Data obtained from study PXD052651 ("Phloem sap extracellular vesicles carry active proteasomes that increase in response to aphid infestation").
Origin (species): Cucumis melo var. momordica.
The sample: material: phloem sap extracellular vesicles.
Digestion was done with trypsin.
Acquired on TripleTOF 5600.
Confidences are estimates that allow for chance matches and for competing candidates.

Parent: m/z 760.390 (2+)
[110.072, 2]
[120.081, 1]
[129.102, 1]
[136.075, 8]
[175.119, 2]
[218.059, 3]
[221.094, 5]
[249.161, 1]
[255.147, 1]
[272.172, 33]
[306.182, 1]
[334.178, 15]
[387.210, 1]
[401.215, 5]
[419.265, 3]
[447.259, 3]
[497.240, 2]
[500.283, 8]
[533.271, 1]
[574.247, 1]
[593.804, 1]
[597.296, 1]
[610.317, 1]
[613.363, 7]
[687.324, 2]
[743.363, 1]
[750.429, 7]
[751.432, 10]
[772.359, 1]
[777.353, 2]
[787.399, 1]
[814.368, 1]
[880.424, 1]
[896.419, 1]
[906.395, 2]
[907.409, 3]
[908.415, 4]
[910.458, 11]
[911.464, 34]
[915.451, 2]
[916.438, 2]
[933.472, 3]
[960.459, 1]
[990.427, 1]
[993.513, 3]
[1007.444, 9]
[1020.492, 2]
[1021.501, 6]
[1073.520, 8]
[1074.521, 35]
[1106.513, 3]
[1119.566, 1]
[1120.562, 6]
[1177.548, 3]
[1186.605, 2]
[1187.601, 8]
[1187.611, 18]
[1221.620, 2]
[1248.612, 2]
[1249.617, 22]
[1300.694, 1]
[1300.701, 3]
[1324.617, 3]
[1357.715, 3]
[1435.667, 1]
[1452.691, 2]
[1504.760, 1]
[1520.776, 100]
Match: YGILYC[+57.0215]HIVEPR - 0.99
Modified residues: carbamidomethylation on C6 | Chemical formula: C70H106N18O18S | Matched intensity: 30% | Cleavages seen: 10 of 11 | Protein match: 12-oxophytodienoate reductase 2-like (E6C27_scaffold485G00730, A0A5A7VPK0) | Protein's organism: Cucumis melo | Precursor neutral mass: 1518.765 Da
Explained peaks: y2 (272.172), b3 (334.178), y7 (910.458), imm Y (136.075), y8 (1073.520), y4 (500.283), y5 (613.363), y6 (750.429), y3 (401.215), b2 (221.094), a4 (419.265), b4 (447.259), b7 (907.409), y1 (175.119), y9 (1186.605), b10 (1248.612), imm H (110.072), b8 (1020.492), a3 (306.182), b9 (1119.566), y2-NH3 (255.147), b5 (610.317), internal LYC[+57.0215]H (574.247), y9^2+ (593.804)